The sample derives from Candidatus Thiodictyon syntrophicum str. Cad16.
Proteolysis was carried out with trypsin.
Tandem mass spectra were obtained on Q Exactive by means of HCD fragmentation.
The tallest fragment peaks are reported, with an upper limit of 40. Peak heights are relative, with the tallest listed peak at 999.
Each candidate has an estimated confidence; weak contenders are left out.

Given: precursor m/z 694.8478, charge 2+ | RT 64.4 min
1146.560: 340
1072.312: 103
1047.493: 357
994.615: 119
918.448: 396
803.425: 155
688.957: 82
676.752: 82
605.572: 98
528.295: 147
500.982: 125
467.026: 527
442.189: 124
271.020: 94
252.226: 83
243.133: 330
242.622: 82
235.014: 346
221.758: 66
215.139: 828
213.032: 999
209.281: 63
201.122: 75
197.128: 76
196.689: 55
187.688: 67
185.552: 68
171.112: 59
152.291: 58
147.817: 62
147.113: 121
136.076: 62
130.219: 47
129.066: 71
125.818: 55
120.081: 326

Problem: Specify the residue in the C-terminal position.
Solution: Lysine, symbol K.

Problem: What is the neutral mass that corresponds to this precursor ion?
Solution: 1387.681 Da [(m/z − 1.00728) × 2].

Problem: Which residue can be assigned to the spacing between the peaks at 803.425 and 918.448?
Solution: The difference is 115.023, which corresponds to aspartate (D), residue mass 115.027.

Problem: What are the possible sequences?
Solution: EIVEDFQHMLK
Reliability: 0.99

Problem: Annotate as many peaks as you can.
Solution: 120.081 immonium F; 147.113 y1; 215.139 a2; 243.133 b2; 528.295 y4; 803.425 y6; 918.448 y7; 1047.493 y8; 1146.560 y9

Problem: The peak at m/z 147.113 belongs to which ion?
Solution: Ion y1 is the peak at m/z 147.113: the last residue (K), charge 1+.

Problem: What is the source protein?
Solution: Uncharacterized protein (THSYN_31240, A0A2K8UIP1), residues 18 to 28.

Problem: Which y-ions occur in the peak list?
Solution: y1, y4, y6, y7, y8 and y9.

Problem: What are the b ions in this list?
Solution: b2.